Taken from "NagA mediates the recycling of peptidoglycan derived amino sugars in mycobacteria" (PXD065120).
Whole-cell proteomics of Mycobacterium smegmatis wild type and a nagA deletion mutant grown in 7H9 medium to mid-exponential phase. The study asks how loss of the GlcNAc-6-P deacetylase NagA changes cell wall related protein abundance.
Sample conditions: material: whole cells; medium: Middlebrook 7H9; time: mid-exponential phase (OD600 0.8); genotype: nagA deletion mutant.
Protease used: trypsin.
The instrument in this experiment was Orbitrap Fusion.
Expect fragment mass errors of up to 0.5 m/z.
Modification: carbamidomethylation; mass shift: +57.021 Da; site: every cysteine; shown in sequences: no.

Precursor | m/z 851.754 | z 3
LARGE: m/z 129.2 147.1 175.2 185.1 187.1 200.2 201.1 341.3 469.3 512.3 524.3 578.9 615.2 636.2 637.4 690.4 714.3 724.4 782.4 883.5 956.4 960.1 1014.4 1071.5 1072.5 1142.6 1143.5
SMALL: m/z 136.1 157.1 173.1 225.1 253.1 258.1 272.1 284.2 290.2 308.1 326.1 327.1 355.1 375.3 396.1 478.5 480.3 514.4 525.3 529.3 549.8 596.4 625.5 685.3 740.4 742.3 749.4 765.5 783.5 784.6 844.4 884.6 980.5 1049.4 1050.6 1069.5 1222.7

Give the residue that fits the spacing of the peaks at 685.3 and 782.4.
The gap equals 97.1 and corresponds to proline (P), which has a residue mass of 97.1.

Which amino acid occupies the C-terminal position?
Arginine, written R.

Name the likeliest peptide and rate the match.
* AETLCKPQLDAALAGMTPTDFFR (prob. 99%)

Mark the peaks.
[(1071.5, "y9"), (201.1, "b2"), (782.4, "y6"), (1072.5, "y9 13C"), (1142.6, "y10"), (469.3, "y3"), (578.9, "b10++"), (175.2, "y1"), (883.5, "y7"), (1014.4, "y8"), (1143.5, "y10 13C"), (284.2, "b3-H2O"), (884.6, "y7 13C"), (173.1, "a2"), (157.1, "y1-H2O"), (685.3, "y5"), (783.5, "y6 13C")]

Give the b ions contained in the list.
b2 and b10.

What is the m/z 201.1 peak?
m/z: 201.1 | Ion: b2 | Description: the first 2 residues (AE), charge 1+

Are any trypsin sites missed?
No, none.